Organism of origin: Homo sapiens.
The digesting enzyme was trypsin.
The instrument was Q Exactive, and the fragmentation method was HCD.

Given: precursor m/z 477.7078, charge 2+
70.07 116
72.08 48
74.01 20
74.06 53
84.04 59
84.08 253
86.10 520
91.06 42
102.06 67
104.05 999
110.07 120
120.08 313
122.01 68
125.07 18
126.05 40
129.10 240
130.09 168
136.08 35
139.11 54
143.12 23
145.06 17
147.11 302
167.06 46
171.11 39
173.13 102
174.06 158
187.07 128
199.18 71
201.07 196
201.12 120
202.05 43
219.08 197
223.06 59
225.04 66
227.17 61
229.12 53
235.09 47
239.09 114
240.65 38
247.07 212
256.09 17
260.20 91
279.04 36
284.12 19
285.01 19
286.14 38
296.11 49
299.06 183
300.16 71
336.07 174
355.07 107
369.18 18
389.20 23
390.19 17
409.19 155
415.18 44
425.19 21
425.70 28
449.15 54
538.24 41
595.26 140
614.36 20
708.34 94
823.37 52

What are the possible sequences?
MDLGEC(+45.99)LK (0.99)

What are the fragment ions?
147.11 y1; 260.20 y2; 409.19 y3; 538.24 y4; 595.26 y5; 708.34 y6; 823.37 y7; 247.07 b2; 129.10 y1-H2O; 130.09 y1-NH3; 219.08 a2; 143.12 int. LG-CO; 171.11 int. LG; 187.07 int. GE; 201.12 int. DL-CO; 229.12 int. DL; 279.04 int. EC(+45.99); 286.14 int. DLG; 300.16 int. LGE; 336.07 int. GEC(+45.99); 415.18 int. DLGE; 449.15 int. LGEC(+45.99); 84.04 immonium E-H2O; 84.08 immonium K-NH3; 86.10 immonium L/I; 102.06 immonium E; 104.05 immonium M

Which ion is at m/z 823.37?
Identity of m/z 823.37: y7 - the last 7 residues (DLGECLK), charge 1+.

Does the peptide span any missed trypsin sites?
No, none.

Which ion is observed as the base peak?
The ion observed at m/z 104.05 is immonium M. It represents the immonium ion of methionine.

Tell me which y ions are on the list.
y1, y2, y3, y4, y5, y6 and y7.